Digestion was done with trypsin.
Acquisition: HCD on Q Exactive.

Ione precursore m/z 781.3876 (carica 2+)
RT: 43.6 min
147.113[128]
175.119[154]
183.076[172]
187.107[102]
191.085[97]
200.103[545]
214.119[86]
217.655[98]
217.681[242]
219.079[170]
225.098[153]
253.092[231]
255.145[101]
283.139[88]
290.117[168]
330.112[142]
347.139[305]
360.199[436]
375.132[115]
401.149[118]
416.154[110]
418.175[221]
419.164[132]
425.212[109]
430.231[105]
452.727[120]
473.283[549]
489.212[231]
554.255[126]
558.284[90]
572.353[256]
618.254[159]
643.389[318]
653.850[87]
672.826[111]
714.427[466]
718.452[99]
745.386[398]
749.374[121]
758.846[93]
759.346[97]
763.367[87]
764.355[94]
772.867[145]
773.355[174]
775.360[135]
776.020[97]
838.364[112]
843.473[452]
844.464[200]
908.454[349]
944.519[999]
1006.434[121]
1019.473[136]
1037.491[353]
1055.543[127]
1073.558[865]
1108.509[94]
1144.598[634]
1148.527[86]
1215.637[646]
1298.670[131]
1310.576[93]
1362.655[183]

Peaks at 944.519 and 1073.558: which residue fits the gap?
A difference of 129.039 is observed; it matches glutamate (E), residue mass 129.043.

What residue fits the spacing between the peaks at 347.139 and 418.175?
The gap amounts to 71.036; the matching residue is alanine (A) at residue mass 71.037.

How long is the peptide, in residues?
It contains 15 residues.

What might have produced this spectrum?
AQM[Oxidation]AAETEAAVLGQR
How sure: firm

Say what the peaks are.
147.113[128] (?)
175.119[154] (y1)
183.076[172] (b2-NH3)
187.107[102] (?)
191.085[97] (int(M[Oxidation]A-CO))
200.103[545] (b2)
214.119[86] (?)
217.655[98] (?)
217.681[242] (?)
219.079[170] (int(M[Oxidation]A))
225.098[153] (?)
253.092[231] (?)
255.145[101] (?)
283.139[88] (b3-CH4SO)
290.117[168] (int(M[Oxidation]AA))
330.112[142] (b3-NH3)
347.139[305] (b3)
360.199[436] (y3)
375.132[115] (?)
401.149[118] (b4-NH3)
416.154[110] (?)
418.175[221] (b4)
419.164[132] (?)
425.212[109] (b5-CH4SO)
430.231[105] (?)
452.727[120] (?)
473.283[549] (y4)
489.212[231] (b5)
554.255[126] (b6-CH4SO)
558.284[90] (?)
572.353[256] (y5)
618.254[159] (b6)
643.389[318] (y6)
653.850[87] (?)
672.826[111] (y13-H2O^2+)
714.427[466] (y7)
718.452[99] (?)
745.386[398] (?)
749.374[121] (?)
758.846[93] (?)
759.346[97] (?)
763.367[87] (?)
764.355[94] (?)
772.867[145] (p-NH3^2+)
773.355[174] (?)
775.360[135] (?)
776.020[97] (?)
838.364[112] (?)
843.473[452] (y8)
844.464[200] (?)
908.454[349] (?)
944.519[999] (y9)
1006.434[121] (?)
1019.473[136] (?)
1037.491[353] (?)
1055.543[127] (y10-H2O)
1073.558[865] (y10)
1108.509[94] (?)
1144.598[634] (y11)
1148.527[86] (?)
1215.637[646] (y12)
1298.670[131] (y13-CH4SO)
1310.576[93] (?)
1362.655[183] (?)

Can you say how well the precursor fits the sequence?
By calculation the m/z is 781.3856, which means an error of +2.6 ppm.

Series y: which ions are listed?
y1, y3, y4, y5, y6, y7, y8, y9, y10, y11 and y12.

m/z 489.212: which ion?
That's b5 at m/z 489.212, in other words the first 5 residues (AQMAA), charge 1+.

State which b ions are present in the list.
b2, b3, b4, b5 and b6.